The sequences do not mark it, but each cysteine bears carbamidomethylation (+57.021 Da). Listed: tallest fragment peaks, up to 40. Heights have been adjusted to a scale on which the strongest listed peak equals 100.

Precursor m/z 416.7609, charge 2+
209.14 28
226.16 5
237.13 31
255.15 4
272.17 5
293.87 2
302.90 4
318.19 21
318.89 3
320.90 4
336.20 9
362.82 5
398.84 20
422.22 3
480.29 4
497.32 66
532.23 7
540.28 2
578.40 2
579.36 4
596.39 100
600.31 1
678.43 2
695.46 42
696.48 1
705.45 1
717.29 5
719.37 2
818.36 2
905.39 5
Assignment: HVVPKPR, almost certain, 99%
Mods: none
Chemical formula: C38H65N13O8
Calculated monoisotopic mass: 831.5079 Da
Error: -0.8 ppm
Matched intensity: 80%
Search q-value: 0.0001
Neutral mass: 831.507 Da
Order not fixed by the main ion series: P4-K5, P6-R7
Peak annotations:
209.14  a2
237.13  b2
272.17  y2
318.19  b3-H2O
336.20  b3
480.29  y4-NH3
497.32  y4
579.36  y5-NH3
596.39  y5
678.43  y6-NH3
695.46  y6

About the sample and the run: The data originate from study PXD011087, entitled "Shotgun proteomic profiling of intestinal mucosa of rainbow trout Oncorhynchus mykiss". Sample species: Oncorhynchus mykiss. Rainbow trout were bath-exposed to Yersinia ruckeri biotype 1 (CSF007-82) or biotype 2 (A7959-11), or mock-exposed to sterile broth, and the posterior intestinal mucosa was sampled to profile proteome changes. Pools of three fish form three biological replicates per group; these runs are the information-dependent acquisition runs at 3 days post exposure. Protein digestion was performed with trypsin. Spectra were acquired on TripleTOF 5600.